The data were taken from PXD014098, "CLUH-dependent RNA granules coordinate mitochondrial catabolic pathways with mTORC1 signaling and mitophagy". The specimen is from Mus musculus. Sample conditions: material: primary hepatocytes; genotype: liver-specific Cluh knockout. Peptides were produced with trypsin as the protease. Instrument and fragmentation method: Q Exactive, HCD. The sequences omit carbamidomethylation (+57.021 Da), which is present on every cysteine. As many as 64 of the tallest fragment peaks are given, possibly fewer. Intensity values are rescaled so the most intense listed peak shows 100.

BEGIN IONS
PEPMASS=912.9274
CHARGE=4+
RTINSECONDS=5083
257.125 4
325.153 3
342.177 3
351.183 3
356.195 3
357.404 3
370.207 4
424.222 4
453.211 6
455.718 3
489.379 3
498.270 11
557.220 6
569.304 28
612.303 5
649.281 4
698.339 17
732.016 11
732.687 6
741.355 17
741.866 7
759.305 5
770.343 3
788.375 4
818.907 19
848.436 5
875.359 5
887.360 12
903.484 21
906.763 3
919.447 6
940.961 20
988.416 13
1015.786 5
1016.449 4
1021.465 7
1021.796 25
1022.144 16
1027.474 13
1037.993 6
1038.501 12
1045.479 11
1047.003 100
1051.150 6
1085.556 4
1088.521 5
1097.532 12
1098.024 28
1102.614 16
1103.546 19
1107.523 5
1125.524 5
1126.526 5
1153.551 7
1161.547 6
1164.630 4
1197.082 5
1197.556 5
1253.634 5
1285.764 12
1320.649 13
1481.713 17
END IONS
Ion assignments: y22^2 (1047.003), b6 (569.304), y20^2 (940.961), y12 (1103.546), y22^3 (698.339), y16^2 (741.355), y16 (1481.713), y31^3 (1027.474), y23^2 (1097.532), y22-NH3^2 (1038.501), y23^3 (732.016), b5 (498.270), y22-H2O^2 (1037.993), y24^2 (1161.547), y32^3 (1051.150), int. PDESQ (557.220), y10 (919.447), b11 iso1 (1126.526), int. PDGTQL (612.303), y23-H2O^2 (1088.521), y25^2 (1197.082), b11 (1125.524), b11-H2O (1107.523), int. QQ (257.125), b4 (370.207), int. VQQ (356.195)
Interpretation: AAVQQAPDESQMAQTPDGTQLPSGHPSPATSQGSGSK, 90%
Mods: none
Chemical formula: C149H238N46O59S
Calculated monoisotopic mass: 3647.6758 Da
Error: +1.3 ppm
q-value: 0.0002
Protein match: 5-aminolevulinate synthase, non-specific, mitochondrial (Alas1, Q8VC19)
Residues: 73-109
Protein's organism: Mus musculus
Precursor neutral mass: 3647.680 Da